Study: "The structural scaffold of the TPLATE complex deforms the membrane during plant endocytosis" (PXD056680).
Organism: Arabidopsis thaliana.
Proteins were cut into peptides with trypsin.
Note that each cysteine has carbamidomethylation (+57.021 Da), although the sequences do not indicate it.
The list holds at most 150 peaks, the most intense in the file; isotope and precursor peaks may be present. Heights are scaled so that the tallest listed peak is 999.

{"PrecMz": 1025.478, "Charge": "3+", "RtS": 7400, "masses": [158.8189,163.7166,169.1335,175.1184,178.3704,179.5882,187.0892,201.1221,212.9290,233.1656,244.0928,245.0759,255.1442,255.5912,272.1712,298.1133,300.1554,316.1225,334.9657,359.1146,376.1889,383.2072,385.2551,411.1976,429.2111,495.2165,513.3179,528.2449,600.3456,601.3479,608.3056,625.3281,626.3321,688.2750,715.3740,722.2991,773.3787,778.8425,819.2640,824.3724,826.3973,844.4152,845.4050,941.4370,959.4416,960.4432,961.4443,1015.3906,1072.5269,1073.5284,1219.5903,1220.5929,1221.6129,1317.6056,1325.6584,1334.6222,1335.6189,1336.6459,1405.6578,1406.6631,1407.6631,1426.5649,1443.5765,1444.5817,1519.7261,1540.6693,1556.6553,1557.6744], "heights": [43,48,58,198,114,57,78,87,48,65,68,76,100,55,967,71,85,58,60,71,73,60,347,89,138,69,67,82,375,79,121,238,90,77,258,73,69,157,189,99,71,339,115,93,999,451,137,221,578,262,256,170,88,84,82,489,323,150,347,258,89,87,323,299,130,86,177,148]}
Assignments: y1+ (175.12), internal-EN (244.09), internal-ED (245.08), y2-NH3+ (255.14), y2+ (272.17), internal-LAD (300.16), internal-NGGS (316.12), internal-DFI (376.19), y3+ (385.26), b5-H2O+ (411.20), b5+ (429.21), y4+ (513.32), y5+ (600.35), y5+ 13C (601.35), b7-NH3+ (608.31), b7+ (625.33), b7+ 13C (626.33), y6+ (715.37), b9-NH3+ (824.37), y7-H2O+ (826.40), y7+ (844.42), y8-H2O+ (941.44), y8+ (959.44), y8+ 13C (960.44), y8+ 13C2 (961.44), y9+ (1072.53), y9+ 13C (1073.53), y10+ (1219.59), y10+ 13C (1220.59), y11-NH3+ (1317.61), y11+ (1334.62), y11+ 13C (1335.62), y12+ (1405.66), y12+ 13C (1406.66), y12+ 13C2 (1407.66), b14-NH3+ (1426.56), b14+ (1443.58), b14+ 13C (1444.58), b15+ (1556.66)
Sequence: INGGSPVSEDENEDLLADFIDEDSQLPR (0.99)
Molecular formula: C129H200N34O53
Calculated monoisotopic mass: 3073.4000 Da
Share of listed intensity explained: 78%
Backbone bonds with an ion: 16 of 27
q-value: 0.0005
Residues the ladder does not order: I1-S5, P6-V7, S8-D14